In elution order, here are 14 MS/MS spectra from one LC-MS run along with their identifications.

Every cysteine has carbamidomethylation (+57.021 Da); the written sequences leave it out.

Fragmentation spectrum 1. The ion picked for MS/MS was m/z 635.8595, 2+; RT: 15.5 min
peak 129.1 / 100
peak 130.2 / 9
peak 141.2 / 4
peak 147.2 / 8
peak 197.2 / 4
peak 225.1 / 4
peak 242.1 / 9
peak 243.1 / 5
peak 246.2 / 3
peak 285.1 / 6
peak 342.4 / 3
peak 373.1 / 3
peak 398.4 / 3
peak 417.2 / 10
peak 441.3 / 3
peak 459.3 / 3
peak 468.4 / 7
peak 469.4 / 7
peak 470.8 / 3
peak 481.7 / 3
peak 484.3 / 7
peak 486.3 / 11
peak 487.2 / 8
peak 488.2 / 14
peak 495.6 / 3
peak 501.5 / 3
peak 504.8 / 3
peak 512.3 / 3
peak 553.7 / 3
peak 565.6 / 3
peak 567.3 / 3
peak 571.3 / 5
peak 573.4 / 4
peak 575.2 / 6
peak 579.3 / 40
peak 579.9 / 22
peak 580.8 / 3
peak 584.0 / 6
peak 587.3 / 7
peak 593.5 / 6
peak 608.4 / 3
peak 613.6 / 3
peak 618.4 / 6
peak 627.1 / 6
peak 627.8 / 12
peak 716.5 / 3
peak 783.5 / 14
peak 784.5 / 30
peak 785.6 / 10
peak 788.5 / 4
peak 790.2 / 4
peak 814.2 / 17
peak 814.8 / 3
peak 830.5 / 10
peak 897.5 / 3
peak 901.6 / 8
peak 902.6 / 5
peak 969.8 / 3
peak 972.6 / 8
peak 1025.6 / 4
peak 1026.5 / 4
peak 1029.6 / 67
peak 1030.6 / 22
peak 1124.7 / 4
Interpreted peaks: {"129.1": "y1-H2O", "147.2": "y1", "225.1": "b2-NH3", "242.1": "b2", "246.2": "y2", "417.2": "y4", "441.3": "b5", "488.2": "y5", "579.3": "y12 2+", "587.3": "y6", "627.8": "precursor-NH3 2+", "716.5": "y7", "783.5": "b8", "830.5": "y8", "901.6": "y9", "902.6": "y9 isotope", "972.6": "y10", "1025.6": "b11", "1029.6": "y11", "1030.6": "y11 isotope", "1124.7": "b12"}
Ranking:
1. IKGAANEVAGNVK: 99%
Theoretical neutral mass: 1269.7041 Da
Error: +0.3 ppm

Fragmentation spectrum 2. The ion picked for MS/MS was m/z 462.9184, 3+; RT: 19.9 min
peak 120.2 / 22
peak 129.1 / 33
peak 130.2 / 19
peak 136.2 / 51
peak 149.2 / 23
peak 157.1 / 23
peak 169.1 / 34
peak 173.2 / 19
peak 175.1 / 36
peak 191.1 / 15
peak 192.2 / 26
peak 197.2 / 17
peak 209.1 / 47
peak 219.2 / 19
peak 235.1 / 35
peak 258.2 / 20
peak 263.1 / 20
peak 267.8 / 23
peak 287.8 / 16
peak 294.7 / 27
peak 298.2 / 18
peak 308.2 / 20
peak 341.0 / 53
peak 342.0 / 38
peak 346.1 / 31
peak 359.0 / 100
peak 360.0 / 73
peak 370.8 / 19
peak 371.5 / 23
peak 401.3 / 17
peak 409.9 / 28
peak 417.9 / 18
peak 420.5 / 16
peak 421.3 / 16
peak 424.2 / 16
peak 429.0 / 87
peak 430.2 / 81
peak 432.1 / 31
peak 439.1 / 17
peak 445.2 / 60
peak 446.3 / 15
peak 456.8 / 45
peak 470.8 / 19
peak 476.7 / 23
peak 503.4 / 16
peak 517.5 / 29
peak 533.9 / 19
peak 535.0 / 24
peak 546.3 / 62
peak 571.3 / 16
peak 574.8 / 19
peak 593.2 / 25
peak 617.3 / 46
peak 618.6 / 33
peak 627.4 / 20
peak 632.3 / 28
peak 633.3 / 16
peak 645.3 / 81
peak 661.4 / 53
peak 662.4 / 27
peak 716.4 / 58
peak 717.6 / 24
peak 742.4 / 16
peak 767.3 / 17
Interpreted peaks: {"129.1": "y1-H2O", "294.7": "b5 2+", "346.1": "y3", "421.3": "b8 2+", "445.2": "y4", "446.3": "y4 isotope", "546.3": "y5", "645.3": "y6 or b6", "742.4": "y7 or b7"}
Ranking:
1. KVECAGPVTVAQK: 99%
Theoretical neutral mass: 1385.7337 Da
Error: -0.2 ppm

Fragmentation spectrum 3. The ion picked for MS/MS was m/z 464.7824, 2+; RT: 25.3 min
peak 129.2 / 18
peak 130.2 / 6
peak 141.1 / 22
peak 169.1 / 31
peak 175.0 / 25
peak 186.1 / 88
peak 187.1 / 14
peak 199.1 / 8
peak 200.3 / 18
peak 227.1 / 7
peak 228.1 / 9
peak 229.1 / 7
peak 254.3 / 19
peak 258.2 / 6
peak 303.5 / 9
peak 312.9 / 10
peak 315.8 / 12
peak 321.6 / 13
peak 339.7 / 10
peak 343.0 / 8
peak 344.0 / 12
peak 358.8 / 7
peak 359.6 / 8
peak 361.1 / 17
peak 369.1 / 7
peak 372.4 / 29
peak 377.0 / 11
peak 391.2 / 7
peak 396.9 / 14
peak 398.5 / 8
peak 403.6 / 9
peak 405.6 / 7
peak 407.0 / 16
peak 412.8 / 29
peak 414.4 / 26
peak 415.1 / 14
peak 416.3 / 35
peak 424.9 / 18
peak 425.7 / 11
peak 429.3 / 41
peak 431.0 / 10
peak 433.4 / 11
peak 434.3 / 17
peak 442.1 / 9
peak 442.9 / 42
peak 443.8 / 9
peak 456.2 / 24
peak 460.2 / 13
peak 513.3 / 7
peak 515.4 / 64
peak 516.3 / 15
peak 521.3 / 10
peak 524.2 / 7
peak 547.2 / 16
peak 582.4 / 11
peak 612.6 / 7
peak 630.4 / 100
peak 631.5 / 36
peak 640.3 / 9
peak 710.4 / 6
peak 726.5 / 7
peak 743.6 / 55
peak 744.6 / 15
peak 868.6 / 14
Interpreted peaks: {"169.1": "b2-NH3", "175.0": "y1", "186.1": "b2", "258.2": "y4 2+", "315.8": "y5 2+", "372.4": "y6 2+", "398.5": "y3-H2O", "416.3": "y3", "429.3": "y7 2+", "513.3": "b5", "515.4": "y4", "516.3": "y4 isotope", "630.4": "y5", "631.5": "y5 isotope", "743.6": "y6", "744.6": "y6 isotope"}
Ranking:
1. ANIDVLKR: 99%
Theoretical neutral mass: 927.5502 Da
Error: +0.1 ppm

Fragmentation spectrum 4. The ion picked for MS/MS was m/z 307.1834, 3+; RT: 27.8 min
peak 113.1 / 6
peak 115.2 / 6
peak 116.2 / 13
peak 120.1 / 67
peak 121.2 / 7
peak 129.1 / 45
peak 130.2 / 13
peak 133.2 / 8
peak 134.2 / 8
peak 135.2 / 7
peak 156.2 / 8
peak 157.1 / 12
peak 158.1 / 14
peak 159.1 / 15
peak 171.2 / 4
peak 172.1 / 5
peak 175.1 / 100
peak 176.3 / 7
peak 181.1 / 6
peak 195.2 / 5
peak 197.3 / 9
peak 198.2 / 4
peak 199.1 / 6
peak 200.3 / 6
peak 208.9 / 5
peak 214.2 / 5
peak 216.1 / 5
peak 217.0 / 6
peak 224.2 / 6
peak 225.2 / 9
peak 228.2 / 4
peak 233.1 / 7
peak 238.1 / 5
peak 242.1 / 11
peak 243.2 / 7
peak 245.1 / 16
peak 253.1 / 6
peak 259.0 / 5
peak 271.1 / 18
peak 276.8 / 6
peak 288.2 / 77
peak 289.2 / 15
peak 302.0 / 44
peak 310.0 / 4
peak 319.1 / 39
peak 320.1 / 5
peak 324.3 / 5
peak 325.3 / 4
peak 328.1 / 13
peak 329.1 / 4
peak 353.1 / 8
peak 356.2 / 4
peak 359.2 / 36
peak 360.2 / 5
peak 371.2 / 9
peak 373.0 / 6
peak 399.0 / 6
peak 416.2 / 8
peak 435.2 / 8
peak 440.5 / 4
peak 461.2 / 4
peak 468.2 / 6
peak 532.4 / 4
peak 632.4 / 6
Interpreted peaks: {"120.1": "immonium F", "157.1": "y1-H2O", "158.1": "y1-NH3", "175.1": "y1", "214.2": "a2", "224.2": "b2-H2O", "225.2": "b2-NH3", "242.1": "b2", "271.1": "y2-NH3", "288.2": "y2", "353.1": "b3-H2O", "371.2": "b3", "435.2": "y3", "632.4": "b5"}
Ranking:
1. KLENFIR: 95%
Theoretical neutral mass: 918.5287 Da
Error: -0.4 ppm

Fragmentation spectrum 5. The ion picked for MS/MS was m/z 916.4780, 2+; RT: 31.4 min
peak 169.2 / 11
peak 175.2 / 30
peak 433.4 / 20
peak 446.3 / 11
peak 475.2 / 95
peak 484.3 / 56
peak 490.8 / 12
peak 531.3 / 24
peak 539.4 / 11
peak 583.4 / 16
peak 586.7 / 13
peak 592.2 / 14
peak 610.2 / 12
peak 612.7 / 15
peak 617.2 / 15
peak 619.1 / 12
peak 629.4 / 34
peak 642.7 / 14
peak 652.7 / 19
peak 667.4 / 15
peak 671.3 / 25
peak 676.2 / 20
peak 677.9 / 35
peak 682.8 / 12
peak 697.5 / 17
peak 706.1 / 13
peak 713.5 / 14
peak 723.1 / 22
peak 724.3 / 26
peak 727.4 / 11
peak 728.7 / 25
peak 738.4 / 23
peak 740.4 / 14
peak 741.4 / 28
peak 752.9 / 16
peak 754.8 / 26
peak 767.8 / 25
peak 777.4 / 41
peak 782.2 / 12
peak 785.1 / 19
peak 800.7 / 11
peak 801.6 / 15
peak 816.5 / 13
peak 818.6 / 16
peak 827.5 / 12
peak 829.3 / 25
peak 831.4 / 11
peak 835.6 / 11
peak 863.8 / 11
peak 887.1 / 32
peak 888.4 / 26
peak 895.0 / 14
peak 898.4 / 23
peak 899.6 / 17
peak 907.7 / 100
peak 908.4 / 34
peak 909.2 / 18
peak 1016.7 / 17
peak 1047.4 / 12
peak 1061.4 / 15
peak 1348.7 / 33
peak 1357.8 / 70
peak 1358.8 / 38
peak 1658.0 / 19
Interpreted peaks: {"175.2": "y1", "475.2": "y5", "484.3": "b4", "713.5": "a6", "741.4": "b6", "907.7": "precursor-H2O 2+", "908.4": "precursor-NH3 2+", "1348.7": "y13", "1357.8": "b12", "1358.8": "b12 isotope"}
Ranking:
1. VRIDKESTTIVDGAGDR: 90%
Theoretical neutral mass: 1830.9436 Da
Error: -1.1 ppm

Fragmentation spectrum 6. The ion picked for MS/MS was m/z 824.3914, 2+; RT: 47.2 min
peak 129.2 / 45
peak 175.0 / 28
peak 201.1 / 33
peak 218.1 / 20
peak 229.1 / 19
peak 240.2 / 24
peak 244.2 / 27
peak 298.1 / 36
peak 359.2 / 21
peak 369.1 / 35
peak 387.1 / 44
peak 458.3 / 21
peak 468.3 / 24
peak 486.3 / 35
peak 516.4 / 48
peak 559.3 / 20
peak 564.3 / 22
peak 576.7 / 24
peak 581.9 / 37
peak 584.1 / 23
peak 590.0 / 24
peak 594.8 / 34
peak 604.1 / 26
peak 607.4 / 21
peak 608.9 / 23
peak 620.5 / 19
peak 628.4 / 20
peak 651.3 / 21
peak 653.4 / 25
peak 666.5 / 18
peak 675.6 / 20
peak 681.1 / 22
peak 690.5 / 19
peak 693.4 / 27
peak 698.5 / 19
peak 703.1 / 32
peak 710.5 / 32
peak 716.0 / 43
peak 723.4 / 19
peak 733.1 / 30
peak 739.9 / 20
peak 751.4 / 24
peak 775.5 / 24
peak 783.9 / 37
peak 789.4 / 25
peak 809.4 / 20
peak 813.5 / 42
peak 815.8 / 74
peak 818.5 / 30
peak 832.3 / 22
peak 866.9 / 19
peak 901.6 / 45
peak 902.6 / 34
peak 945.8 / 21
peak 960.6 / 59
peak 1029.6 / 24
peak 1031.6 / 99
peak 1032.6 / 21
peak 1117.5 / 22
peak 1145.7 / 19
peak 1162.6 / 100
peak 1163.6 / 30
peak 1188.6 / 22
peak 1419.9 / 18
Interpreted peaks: {"175.0": "y1", "201.1": "a2", "229.1": "b2", "298.1": "b3-H2O", "359.2": "a4", "369.1": "b4-H2O", "387.1": "b4", "458.3": "a5", "468.3": "b5-H2O", "486.3": "b5", "516.4": "y5", "581.9": "y10 2+", "653.4": "y6", "710.5": "y13 2+", "813.5": "y7", "815.8": "precursor-H2O 2+", "960.6": "y8", "1031.6": "y9", "1032.6": "y9 isotope", "1145.7": "y10-NH3", "1162.6": "y10", "1163.6": "y10 isotope", "1419.9": "y13"}
Ranking:
1. EVSAVMAFCHANGVR: 99%
Theoretical neutral mass: 1646.7657 Da
Error: +1.5 ppm

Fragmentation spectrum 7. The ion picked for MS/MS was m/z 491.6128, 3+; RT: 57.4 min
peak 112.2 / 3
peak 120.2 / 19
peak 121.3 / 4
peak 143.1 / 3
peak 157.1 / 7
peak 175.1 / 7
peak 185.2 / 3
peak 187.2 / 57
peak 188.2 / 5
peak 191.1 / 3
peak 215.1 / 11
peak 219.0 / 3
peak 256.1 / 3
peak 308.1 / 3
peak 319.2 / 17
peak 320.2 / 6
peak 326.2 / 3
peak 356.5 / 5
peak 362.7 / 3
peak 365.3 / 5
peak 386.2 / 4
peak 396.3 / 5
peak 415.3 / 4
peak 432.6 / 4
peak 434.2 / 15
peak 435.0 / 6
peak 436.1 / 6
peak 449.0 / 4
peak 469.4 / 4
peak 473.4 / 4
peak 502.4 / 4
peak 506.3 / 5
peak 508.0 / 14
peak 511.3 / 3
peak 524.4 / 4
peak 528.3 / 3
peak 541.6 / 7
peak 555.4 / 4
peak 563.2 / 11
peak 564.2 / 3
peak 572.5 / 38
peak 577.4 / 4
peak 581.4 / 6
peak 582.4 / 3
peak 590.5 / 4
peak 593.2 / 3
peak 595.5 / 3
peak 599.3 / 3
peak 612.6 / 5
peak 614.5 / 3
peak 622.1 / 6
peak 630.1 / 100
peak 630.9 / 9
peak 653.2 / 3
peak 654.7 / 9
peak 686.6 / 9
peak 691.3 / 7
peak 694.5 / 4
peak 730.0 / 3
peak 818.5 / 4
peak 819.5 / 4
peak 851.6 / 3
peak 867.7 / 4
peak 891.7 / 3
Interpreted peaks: {"120.2": "immonium F", "175.1": "y1", "187.2": "a2", "215.1": "b2", "434.2": "y8 2+", "508.0": "y9 2+", "572.5": "y10 2+", "630.1": "y11 2+", "686.6": "y12 2+"}
Ranking:
1. TIDEFGVVAPLRR: 99%
Theoretical neutral mass: 1471.8147 Da
Error: +1.3 ppm

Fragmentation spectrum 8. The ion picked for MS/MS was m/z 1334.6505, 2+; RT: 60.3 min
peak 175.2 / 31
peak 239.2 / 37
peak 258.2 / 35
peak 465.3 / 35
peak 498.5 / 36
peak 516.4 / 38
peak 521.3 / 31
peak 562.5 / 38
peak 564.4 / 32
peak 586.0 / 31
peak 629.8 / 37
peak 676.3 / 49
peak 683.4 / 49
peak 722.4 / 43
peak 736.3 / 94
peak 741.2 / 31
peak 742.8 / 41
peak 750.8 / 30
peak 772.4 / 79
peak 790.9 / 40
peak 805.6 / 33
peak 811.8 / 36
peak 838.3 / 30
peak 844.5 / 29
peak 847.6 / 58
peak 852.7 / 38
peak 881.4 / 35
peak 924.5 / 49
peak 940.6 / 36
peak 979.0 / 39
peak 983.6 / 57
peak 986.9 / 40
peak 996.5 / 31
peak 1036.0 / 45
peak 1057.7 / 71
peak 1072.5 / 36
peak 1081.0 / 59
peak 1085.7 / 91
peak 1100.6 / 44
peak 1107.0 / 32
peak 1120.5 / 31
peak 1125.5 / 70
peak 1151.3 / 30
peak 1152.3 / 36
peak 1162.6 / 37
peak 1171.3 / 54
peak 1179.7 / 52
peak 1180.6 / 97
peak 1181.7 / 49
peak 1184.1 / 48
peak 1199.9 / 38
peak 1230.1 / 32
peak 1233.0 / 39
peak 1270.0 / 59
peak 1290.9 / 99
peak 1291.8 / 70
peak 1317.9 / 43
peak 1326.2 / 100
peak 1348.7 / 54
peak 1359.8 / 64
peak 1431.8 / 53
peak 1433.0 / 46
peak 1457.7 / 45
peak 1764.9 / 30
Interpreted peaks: {"175.2": "y1", "736.3": "b6", "772.4": "y8", "1162.6": "b10-H2O", "1180.6": "b10", "1181.7": "b10 isotope", "1359.8": "y14"}
Ranking:
1. MESHNHPSFIEPYQGAATGVGGILR: 90%
Theoretical neutral mass: 2667.2864 Da
Error: +0.0 ppm

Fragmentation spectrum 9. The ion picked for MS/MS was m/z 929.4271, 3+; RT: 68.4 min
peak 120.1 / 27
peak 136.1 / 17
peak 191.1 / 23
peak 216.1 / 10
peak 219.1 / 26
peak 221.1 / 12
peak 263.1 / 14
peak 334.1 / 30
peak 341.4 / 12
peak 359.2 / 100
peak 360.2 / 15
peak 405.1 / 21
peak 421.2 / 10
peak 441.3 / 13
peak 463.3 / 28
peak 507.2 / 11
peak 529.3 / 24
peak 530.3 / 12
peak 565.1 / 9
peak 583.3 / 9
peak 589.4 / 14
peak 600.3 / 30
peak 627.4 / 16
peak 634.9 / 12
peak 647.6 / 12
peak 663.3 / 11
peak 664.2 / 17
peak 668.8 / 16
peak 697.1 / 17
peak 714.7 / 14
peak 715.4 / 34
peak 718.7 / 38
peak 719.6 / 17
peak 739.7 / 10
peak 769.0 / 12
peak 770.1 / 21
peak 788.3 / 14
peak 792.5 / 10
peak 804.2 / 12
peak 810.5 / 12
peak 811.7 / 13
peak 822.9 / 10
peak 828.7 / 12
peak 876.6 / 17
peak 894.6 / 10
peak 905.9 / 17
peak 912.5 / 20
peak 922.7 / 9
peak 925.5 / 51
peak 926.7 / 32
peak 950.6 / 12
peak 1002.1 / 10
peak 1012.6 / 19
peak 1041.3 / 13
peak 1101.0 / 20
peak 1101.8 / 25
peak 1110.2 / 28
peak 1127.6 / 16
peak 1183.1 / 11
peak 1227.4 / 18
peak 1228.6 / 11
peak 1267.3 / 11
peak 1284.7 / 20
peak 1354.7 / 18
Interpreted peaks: {"120.1": "immonium F", "136.1": "immonium Y", "191.1": "a2", "219.1": "b2", "334.1": "b3", "359.2": "y3", "360.2": "y3 isotope", "405.1": "b4", "463.3": "y9 2+", "529.3": "y5", "583.3": "y6-NH3", "600.3": "y6", "715.4": "y7", "810.5": "y8-H2O", "912.5": "a8", "925.5": "y9", "926.7": "y9 isotope", "1002.1": "y19 2+", "1012.6": "y10", "1110.2": "y21 2+", "1127.6": "y11", "1227.4": "y23 2+", "1228.6": "y12", "1284.7": "y24 2+", "1354.7": "b12"}
Ranking:
1. AFDAYTDRNGQDFGTDSPLDAGIPSR: 99%
Theoretical neutral mass: 2785.2580 Da
Error: +0.5 ppm

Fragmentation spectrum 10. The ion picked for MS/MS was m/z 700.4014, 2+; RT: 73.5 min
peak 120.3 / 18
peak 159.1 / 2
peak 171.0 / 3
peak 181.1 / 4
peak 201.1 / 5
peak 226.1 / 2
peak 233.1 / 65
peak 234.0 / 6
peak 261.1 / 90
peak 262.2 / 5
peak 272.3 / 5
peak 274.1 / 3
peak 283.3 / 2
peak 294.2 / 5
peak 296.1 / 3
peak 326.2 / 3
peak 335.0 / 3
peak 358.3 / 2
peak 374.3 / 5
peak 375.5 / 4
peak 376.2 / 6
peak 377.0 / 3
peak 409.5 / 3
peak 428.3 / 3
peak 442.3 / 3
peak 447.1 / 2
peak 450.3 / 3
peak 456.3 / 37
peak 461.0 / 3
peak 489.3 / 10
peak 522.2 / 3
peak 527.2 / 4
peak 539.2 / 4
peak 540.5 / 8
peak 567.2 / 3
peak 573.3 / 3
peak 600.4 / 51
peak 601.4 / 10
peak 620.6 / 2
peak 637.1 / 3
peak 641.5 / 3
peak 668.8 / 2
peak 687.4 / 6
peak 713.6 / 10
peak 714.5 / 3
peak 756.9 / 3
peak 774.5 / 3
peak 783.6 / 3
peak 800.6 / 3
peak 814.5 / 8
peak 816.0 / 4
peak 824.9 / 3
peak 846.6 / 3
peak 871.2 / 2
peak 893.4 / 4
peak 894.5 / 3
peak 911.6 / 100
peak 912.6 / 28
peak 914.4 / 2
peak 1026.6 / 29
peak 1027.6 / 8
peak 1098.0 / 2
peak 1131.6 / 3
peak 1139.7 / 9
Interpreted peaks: {"120.3": "immonium F", "233.1": "a2", "261.1": "b2", "274.1": "y2", "374.3": "b3", "456.3": "y8 2+", "489.3": "b4", "600.4": "y5", "601.4": "y5 isotope", "687.4": "b6", "713.6": "y6", "714.5": "y6 isotope", "800.6": "b7", "814.5": "y7", "911.6": "y8", "912.6": "y8 isotope", "1026.6": "y9", "1027.6": "y9 isotope", "1139.7": "y10"}
Ranking:
1. LFIDPTLPQTVR: 99%
Theoretical neutral mass: 1398.7871 Da
Error: +0.8 ppm

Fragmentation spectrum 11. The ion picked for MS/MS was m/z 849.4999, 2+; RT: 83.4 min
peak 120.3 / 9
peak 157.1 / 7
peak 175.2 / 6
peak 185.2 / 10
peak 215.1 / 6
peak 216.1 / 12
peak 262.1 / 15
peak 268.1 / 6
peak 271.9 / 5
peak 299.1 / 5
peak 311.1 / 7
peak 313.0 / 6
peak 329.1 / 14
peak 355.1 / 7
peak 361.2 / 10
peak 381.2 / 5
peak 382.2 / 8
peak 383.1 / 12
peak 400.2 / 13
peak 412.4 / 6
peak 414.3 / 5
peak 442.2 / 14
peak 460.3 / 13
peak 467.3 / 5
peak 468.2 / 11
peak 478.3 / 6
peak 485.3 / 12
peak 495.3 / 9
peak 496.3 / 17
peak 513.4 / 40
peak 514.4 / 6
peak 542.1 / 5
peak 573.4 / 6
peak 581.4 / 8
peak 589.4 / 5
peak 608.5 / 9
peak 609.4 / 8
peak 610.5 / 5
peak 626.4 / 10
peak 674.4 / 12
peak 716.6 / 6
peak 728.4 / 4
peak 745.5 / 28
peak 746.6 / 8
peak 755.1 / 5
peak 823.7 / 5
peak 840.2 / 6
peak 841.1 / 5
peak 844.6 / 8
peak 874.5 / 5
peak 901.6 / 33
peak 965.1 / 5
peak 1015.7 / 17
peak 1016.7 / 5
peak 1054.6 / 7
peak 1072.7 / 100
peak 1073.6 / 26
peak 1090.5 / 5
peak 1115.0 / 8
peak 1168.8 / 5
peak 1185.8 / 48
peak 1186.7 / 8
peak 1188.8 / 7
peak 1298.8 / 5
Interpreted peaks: {"175.2": "y1", "185.2": "b2", "262.1": "y2", "268.1": "b3-H2O", "361.2": "y3", "382.2": "b4-H2O", "383.1": "b4-NH3", "400.2": "b4", "460.3": "y4", "485.3": "a5", "495.3": "b5-H2O", "496.3": "b5-NH3", "513.4": "b5", "514.4": "b5 isotope", "573.4": "y5", "608.5": "b6-H2O", "626.4": "b6", "674.4": "y6", "728.4": "y7-NH3", "745.5": "y7", "746.6": "y7 isotope", "844.6": "y8", "901.6": "y9", "1015.7": "y10", "1016.7": "y10 isotope", "1054.6": "y11-H2O", "1072.7": "y11", "1073.6": "y11 isotope", "1185.8": "y12", "1186.7": "y12 isotope", "1298.8": "y13"}
Ranking:
1. ALTNLIGNGVATIVVSR: 99%
Theoretical neutral mass: 1696.9836 Da
Error: +1.0 ppm

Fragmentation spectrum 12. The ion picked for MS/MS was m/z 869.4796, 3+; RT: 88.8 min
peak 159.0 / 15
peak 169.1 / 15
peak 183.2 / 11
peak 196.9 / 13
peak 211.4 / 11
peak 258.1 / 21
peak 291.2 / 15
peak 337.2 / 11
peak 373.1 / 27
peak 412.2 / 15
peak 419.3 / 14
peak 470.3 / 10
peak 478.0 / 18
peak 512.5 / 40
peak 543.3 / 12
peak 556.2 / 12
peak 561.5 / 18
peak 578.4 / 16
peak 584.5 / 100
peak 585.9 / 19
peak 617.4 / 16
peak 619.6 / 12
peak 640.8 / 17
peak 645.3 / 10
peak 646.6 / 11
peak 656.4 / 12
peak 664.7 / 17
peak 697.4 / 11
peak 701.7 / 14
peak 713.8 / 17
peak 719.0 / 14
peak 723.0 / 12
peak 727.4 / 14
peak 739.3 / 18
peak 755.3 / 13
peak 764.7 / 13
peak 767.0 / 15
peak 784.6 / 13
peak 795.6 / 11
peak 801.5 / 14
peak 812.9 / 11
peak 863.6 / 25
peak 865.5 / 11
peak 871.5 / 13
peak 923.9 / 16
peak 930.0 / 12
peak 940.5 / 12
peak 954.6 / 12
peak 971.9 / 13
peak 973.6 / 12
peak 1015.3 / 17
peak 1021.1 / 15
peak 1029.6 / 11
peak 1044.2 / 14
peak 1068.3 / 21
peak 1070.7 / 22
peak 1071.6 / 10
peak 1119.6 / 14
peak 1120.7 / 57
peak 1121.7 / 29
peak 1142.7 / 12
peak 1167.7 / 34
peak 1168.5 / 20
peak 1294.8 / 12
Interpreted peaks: {"159.0": "immonium W", "291.2": "y3", "478.0": "b9 2+", "512.5": "b10-H2O 2+", "584.5": "y13 2+", "640.8": "y14 2+", "727.4": "b6", "784.6": "b7", "863.6": "precursor-H2O 3+", "940.5": "y21 2+", "954.6": "b9", "973.6": "y11 or b20 2+", "1070.7": "y12", "1071.6": "y12 isotope", "1167.7": "y13"}
Ranking:
1. ALLKDWGAVSAVDLPPAAVAGEALSGK: 90%
Theoretical neutral mass: 2605.4116 Da
Error: +2.1 ppm

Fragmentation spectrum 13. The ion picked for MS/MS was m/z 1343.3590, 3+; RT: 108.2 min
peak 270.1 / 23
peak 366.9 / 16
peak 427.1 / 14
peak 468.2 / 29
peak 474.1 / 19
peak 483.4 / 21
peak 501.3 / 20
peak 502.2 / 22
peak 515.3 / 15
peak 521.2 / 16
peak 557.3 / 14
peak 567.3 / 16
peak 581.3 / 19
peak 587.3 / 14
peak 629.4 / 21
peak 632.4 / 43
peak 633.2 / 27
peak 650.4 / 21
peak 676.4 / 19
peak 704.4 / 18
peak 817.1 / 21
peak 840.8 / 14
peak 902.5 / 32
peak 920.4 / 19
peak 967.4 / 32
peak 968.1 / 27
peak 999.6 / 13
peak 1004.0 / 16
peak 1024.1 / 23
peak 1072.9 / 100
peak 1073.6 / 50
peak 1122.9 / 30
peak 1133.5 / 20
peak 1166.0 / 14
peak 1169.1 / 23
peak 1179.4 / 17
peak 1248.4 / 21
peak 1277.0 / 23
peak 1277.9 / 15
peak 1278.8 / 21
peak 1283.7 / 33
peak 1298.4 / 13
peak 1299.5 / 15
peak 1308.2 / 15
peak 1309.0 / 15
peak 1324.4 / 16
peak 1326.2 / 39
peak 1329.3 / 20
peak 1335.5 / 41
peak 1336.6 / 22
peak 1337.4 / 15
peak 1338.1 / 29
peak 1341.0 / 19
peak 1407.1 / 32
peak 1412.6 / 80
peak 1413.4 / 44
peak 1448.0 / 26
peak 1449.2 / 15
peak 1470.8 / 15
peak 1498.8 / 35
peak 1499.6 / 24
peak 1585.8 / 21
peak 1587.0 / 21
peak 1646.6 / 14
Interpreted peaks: {"270.1": "y2-H2O", "483.4": "y5-H2O", "501.3": "y5", "502.2": "b5-NH3", "650.4": "b6", "902.5": "b9-H2O", "920.4": "b9", "967.4": "y18 2+", "999.6": "y29 3+", "1024.1": "y19 2+", "1072.9": "y20 2+", "1326.2": "y25-H2O 2+", "1335.5": "y25 2+", "1412.6": "y27 2+", "1448.0": "y28 2+", "1470.8": "y14-H2O", "1498.8": "y29 2+", "1585.8": "y15"}
Ranking:
1. EGFANMAQAITAPGDVVLVPNPSYPIHAFGFLMAGGVIR: 90%
Theoretical neutral mass: 4027.0488 Da
Error: +1.6 ppm

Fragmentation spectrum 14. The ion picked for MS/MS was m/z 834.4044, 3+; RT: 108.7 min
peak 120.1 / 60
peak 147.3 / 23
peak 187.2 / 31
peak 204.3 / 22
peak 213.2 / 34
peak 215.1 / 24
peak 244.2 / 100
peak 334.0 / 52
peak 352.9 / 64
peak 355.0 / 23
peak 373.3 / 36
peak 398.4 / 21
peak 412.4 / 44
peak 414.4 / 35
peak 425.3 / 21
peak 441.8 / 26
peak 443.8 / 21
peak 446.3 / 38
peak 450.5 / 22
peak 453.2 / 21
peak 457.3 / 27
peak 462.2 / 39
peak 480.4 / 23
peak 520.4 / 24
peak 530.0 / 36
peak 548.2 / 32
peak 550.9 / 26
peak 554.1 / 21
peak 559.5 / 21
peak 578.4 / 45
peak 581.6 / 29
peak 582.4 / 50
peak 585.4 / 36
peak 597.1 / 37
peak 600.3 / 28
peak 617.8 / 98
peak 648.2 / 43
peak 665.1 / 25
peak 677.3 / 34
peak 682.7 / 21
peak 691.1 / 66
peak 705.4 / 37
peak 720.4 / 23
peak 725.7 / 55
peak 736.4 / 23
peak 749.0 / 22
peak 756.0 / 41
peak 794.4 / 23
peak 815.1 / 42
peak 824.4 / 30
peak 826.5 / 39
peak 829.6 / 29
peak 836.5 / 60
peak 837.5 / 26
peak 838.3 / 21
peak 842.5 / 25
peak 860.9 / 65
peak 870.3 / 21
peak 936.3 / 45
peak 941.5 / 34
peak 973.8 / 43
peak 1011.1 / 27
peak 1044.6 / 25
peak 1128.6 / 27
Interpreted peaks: {"120.1": "immonium F", "147.3": "y1", "187.2": "a2", "215.1": "b2", "244.2": "y2", "355.0": "b4-H2O", "373.3": "b4", "414.4": "y4", "520.4": "b5", "648.2": "y6", "691.1": "b13 2+", "705.4": "y7", "824.4": "b16-H2O 2+", "836.5": "y8", "837.5": "y8 isotope", "1044.6": "b20 2+"}
Ranking:
1. TLTGM(ox)IADDVEAFDAVMGAYGLPK: 85%
2. TLTGMIADDVEAFDAVM(ox)GAYGLPK: 5%
Too few site-determining ions to place the modification firmly.
Theoretical neutral mass: 2500.1866 Da
Error: +1.9 ppm

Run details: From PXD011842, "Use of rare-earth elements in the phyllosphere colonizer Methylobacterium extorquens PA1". Sample organism: Methylorubrum extorquens PA1. Recorded for this sample: strain: PA1; material: bacterial cells. Proteins were subjected to digestion with trypsin. Mass spectrometer: Orbitrap Fusion. Fragmentation method: HCD. MS2 resolution: low (0.5 m/z tolerance).